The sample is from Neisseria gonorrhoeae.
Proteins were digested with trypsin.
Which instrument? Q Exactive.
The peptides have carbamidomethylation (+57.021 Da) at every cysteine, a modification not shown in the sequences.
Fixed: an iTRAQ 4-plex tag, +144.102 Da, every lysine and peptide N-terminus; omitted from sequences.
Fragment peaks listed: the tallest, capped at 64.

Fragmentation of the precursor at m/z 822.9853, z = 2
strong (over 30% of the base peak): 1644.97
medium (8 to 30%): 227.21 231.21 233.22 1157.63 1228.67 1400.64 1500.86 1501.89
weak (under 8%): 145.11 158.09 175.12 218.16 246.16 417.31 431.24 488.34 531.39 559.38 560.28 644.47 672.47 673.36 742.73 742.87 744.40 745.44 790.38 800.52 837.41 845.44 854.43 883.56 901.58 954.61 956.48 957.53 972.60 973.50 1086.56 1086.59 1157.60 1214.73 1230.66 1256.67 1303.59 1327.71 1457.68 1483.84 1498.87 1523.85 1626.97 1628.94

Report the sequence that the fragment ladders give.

Neutral precursor mass: 1643.956 Da, from m/z 822.9853 at charge 2+.

Take water plus a proton (19.018) as the start and read the y series from the C-terminus:
y1 175.12: +156.10 = R
y2 246.16: +71.04 = A
y4 431.24: +185.08 = a gap (could be A + N, or G + Q, in either order)
y5 560.28: +129.04 = E
y6 673.36: +113.08 = L/I
y7 744.40: +71.04 = A
y8 845.44: +101.04 = T
y9 973.50: +128.06 = Q
y10 1086.59: +113.09 = L/I
y11 1157.63: +71.04 = A
y12 1228.67: +71.04 = A
Spacing between the final y ion and MH+: 416.29 = K(+144.10) with the terminal +144.10

b series, read from the N-terminus, starting from a proton (1.007):
b1 417.31: +416.30 = K(+144.10) with the terminal +144.10
b2 488.34: +71.03 = A
b3 559.38: +71.04 = A
b4 672.47: +113.09 = L/I
b5 800.52: +128.05 = Q
b6 901.58: +101.06 = T
b7 972.60: +71.02 = A
b9 1214.73: +242.13 = a gap (could be E + L/I, in either order)

So far the sequence reads KAALQTALE<185.08>AR, with masses in place of the unread parts. L is written for L/I.

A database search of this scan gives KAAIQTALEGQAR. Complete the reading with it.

185.08 Da is GQ, whose residues add up to 185.080.
Whole peptide: calculated 1643.956 Da, measured 1643.956.

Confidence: 99%
Peak annotations: {"tag ion": 145.11, "y1-NH3+": 158.09, "y1+": 175.12, "y2+": 246.16, "b1+": 417.31, "y4+": 431.24, "b2+": 488.34, "a3+": 531.39, "b3+": 559.38, "y5+": 560.28, "a4+": 644.47, "b4+": 672.47, "y6+": 673.36, "y7+": 744.40, "b5+": 800.52, "y8+": 845.44, "b6-H2O+": 883.56, "b6+": 901.58, "b7-H2O+": 954.61, "y9-NH3+": 956.48, "b7+": 972.60, "y9+": 973.50, "y10+": 1086.59, "y11+": 1157.63, "b9+": 1214.73, "y12+": 1228.67, "precursor+": 1644.97}